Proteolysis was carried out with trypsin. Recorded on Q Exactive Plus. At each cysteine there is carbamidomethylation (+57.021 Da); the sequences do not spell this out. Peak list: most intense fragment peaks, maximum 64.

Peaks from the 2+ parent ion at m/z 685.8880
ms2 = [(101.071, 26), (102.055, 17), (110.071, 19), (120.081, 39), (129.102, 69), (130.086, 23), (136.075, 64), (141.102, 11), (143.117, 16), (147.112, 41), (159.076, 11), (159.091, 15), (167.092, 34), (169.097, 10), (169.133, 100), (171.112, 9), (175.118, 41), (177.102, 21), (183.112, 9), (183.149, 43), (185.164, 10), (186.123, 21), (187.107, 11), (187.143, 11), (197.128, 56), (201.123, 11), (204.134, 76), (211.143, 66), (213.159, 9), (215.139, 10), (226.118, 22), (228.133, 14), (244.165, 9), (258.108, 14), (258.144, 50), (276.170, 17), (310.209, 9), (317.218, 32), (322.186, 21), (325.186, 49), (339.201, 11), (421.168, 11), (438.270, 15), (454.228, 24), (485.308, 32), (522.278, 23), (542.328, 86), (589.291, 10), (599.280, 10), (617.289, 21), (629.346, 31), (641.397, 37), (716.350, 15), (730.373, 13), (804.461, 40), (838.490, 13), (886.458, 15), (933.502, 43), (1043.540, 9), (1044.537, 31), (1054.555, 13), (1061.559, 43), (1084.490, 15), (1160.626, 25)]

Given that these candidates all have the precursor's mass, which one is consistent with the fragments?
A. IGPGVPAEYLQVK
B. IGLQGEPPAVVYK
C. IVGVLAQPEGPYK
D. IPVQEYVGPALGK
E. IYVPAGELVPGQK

Option: D; peptide: IPVQEYVGPALGK. Matched ions (b and y): 4 for A, 3 for B, 3 for C, 17 for D and 4 for E.

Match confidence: 0.99
Matched peaks: Q immonium 101.071, E immonium 102.055, y1-H2O 129.102, y1-NH3 130.086, Y immonium 136.075, internal PA-CO 141.102, internal LG-CO 143.117, y1 147.112, internal PA 169.097, internal PV-CO 169.133, internal LG 171.112, a2 183.149, y2-H2O 186.123, y2-NH3 187.107, internal PV 197.128, y2 204.134, b2 211.143, internal GPA 226.118, internal VQ 228.133, internal QE 258.108, b3 310.209, y3 317.218, internal PVQ 325.186, internal GPAL 339.201, internal QEY 421.168, b4 438.270, internal PVQE 454.228, y5 485.308, y10-H2O 2+ 522.278, y6 542.328, internal PVQEY 617.289, y12 2+ 629.346, y7 641.397, b6 730.373, y8 804.461, b8 886.458, y9 933.502, y10-H2O 1043.540, y10-NH3 1044.537, b10 1054.555, y10 1061.559, y11 1160.626